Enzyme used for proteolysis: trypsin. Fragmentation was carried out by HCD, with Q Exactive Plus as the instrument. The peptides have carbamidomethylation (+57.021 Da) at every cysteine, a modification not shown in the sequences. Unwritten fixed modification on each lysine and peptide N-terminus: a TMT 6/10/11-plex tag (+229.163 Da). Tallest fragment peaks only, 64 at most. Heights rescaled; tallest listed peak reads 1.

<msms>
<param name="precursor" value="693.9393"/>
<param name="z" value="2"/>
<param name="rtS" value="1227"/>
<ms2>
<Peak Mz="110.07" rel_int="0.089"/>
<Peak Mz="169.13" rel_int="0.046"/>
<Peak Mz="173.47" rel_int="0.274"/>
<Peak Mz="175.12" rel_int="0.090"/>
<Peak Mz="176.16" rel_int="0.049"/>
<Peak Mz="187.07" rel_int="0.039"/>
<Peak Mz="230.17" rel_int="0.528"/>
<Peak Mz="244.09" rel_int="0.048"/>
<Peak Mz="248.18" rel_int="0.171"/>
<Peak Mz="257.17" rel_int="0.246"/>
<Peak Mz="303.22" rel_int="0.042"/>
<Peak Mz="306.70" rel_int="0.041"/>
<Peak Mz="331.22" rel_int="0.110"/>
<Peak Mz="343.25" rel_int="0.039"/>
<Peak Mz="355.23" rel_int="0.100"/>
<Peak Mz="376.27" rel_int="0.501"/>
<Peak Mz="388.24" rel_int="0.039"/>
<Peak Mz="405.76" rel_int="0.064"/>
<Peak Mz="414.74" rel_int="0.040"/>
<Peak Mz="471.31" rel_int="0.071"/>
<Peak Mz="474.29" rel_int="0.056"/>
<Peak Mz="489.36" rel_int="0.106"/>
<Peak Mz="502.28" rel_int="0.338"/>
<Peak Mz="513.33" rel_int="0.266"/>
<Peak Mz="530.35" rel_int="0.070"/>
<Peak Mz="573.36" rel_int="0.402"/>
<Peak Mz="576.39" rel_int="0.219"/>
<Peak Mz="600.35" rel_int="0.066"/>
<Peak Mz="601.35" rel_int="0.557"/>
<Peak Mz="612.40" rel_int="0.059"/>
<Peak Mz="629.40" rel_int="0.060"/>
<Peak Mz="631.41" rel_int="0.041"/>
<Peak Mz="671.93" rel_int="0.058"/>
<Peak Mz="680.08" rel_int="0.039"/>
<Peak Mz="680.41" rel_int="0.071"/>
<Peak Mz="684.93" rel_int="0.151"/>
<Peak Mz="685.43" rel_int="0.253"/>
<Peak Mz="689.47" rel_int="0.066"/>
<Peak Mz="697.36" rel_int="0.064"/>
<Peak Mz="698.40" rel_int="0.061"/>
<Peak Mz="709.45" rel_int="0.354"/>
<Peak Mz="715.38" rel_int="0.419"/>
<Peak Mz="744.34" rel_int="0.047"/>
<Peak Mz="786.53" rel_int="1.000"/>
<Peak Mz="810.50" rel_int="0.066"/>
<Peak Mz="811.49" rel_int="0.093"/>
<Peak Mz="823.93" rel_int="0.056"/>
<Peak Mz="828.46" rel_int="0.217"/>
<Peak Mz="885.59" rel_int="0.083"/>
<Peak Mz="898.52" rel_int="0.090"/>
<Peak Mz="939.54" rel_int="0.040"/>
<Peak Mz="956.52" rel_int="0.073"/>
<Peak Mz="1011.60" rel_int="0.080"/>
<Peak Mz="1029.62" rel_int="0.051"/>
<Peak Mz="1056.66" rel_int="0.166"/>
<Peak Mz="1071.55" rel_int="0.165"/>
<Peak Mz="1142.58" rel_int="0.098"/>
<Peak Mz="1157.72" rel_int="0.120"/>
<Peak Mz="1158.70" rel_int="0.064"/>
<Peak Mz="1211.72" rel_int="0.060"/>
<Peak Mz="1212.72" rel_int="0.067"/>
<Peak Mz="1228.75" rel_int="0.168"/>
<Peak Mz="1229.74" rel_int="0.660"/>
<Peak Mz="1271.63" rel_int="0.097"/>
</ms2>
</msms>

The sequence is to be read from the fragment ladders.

A neutral mass of 1385.864 Da follows from the precursor at m/z 693.9393 with charge 2+.

We read the y series from the C-terminus, starting from water plus a proton (19.018):
y1 376.27: +357.25 = K(+229.16)
y2 489.36: +113.09 = L/I
y3 576.39: +87.03 = S
y4 689.47: +113.08 = L/I
y5 786.53: +97.06 = P
y6 885.59: +99.06 = V
y8 1056.66: +171.07 = a mass that would fit G + N
From the last y ion up to MH+: 330.21 = T with the terminal +229.16

Reading from the N-terminal end, the b series starts at a proton (1.007):
b1 331.22: +330.21 = T with the terminal +229.16
b2 388.24: +57.02 = G
b3 502.28: +114.04 = N
b4 601.35: +99.07 = V
b5 698.40: +97.05 = P
b6 811.49: +113.09 = L/I
b7 898.52: +87.03 = S
b8 1011.60: +113.08 = L/I
From the end of the b ladder to the whole peptide (MH+, less water): 357.26 = K(+229.16)

So the match is TGNVPISLK, and its mass works out to 1385.865 Da. Note that the steps do not separate L from I.

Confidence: confident
Identified fragments: y1 (376.27) | y2 (489.36) | y3 (576.39) | y4 (689.47) | y5 (786.53) | y6 (885.59) | y8 (1056.66) | b1 (331.22) | b2 (388.24) | b3 (502.28) | b4 (601.35) | b5 (698.40) | b6 (811.49) | b7 (898.52) | b8 (1011.60) | a1 (303.22) | a3 (474.29) | a4 (573.36) | precursor-18(2+) (684.93) | precursor-17(2+) (685.43) | intact tag (230.17)